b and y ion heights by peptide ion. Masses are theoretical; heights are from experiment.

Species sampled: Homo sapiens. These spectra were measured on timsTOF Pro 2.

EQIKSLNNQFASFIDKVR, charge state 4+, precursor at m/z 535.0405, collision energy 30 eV
274.1874(419) = y2
389.2345(692) = y6++
402.2823(363) = y3
432.7505(424) = y7++
464.2484(396) = b8++
468.2691(631) = y8++
517.3093(508) = y4
541.8033(435) = y9++
605.8326(692) = y10++
630.3933(999) = y5
699.4036(340) = b6
777.4617(229) = y6
864.4938(965) = y7
935.5309(273) = y8
1082.5994(430) = y9
1210.6578(218) = y10

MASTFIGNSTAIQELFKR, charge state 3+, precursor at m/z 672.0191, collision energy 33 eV
290.1169(424) = b3
303.2139(999) = y2
410.7374(338) = y6++
450.2823(217) = y3
467.2794(343) = y7++
502.7980(686) = y8++
538.2330(262) = b5
553.3218(454) = y9++
563.3664(313) = y4
596.8379(504) = y10++
682.3701(490) = y12++
692.4090(580) = y5
738.9121(883) = y13++
812.4463(293) = y14++
820.4676(626) = y6
906.4861(247) = y16++
933.5516(237) = y7
942.0047(459) = y17++
1004.5887(257) = y8
1105.6365(272) = y9
1192.6685(242) = y10
1306.7114(278) = y11
1363.7328(288) = y12
1476.8169(207) = y13

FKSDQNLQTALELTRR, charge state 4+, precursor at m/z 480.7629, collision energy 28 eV
276.1707(392) = b2
337.7008(718) = y5++
429.7614(666) = y7++
480.2853(866) = y8++
544.3146(999) = y9++
606.2882(89) = b5
720.3311(414) = b6

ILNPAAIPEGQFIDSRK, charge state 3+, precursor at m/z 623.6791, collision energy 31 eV
227.1754(560) = b2
341.2183(591) = b3
390.2459(676) = y3
475.7563(761) = y8++
505.2729(311) = y4
540.2776(396) = y9++
580.3453(244) = b6
588.8040(999) = y10++
618.3569(219) = y5
645.3461(317) = y11++
680.8646(585) = y12++
693.4294(329) = b7
716.3832(573) = y13++
764.9095(609) = y14++
765.4254(603) = y6
821.9310(566) = y15++
878.4730(360) = y16++
893.4839(432) = y7
950.5054(585) = y8
1079.5480(61) = y9
1176.6007(627) = y10

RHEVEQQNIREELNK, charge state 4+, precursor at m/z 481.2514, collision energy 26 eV
252.1448(210) = y4++
294.1673(310) = b2
390.1934(362) = b6++
394.7167(396) = y6++
423.2099(586) = b3
451.2587(324) = y7++
503.2824(251) = y4
508.2802(276) = y8++
522.2783(258) = b4
567.7861(317) = b9++
572.3094(255) = y9++
632.3250(152) = y5
636.3387(196) = y10++
651.3209(217) = b5
700.8600(210) = y11++
750.3943(231) = y12++
774.8793(999) = b12++
788.4261(179) = y6
831.4213(517) = b13++
901.5101(272) = y7
1015.5531(227) = y8
1143.6117(141) = y9

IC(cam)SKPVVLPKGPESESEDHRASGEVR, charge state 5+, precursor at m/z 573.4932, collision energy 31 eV
274.1220(375) = b2
274.1874(509) = y2
392.7229(235) = b7++
403.2299(226) = y3
456.2439(341) = y8++
513.7574(178) = y9++
578.2787(130) = y10++
586.3018(221) = b5
618.3206(365) = y6
621.7947(999) = y11++
685.3702(408) = b6
729.8320(230) = y13++
784.4386(312) = b7
794.3533(130) = y14++
842.8797(264) = y15++
871.3904(581) = y16++
911.4806(216) = y8
935.4379(269) = y17++
983.9643(327) = y18++
1040.5063(375) = y19++
1188.1011(168) = y22++

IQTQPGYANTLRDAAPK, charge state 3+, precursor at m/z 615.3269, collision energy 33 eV
242.1499(71) = b2
244.1656(123) = y2
315.2027(47) = y3
343.1976(54) = b3
386.2398(77) = y4
471.2562(46) = b4
493.2749(42) = y9++
501.2668(33) = y5
528.7935(85) = y10++
610.3251(92) = y11++
625.3304(43) = b6
638.8359(86) = y12++
657.3679(55) = y6
672.3569(47) = b12++
687.3622(999) = y13++
751.3915(96) = y14++
770.4519(15) = y7
801.9153(95) = y15++
849.4339(38) = b16++
865.9446(79) = y16++
871.4996(41) = y8
985.5425(40) = y9
1056.5796(27) = y10
1219.6429(6) = y11
1276.6644(34) = y12
1373.7172(180) = y13
1501.7758(42) = y14

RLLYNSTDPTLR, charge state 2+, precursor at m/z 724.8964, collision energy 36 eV
486.3035(999) = y4
702.3781(476) = y6
789.4101(378) = y7
848.4625(273) = b7
903.4531(494) = y8
963.4894(761) = b8
1060.5422(157) = b9
1179.6005(302) = y10
1274.6740(221) = b11
1292.6844(302) = y11

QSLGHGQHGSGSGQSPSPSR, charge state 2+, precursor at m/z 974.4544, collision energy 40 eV
523.2623(480) = b5
543.2885(613) = y5
630.3206(999) = y6
708.3423(653) = b7
815.4006(719) = y8
845.4013(906) = b8
959.4541(866) = y10
1046.4762(826) = b11
1046.4861(719) = y11
1103.5076(666) = y12
1240.5665(280) = y13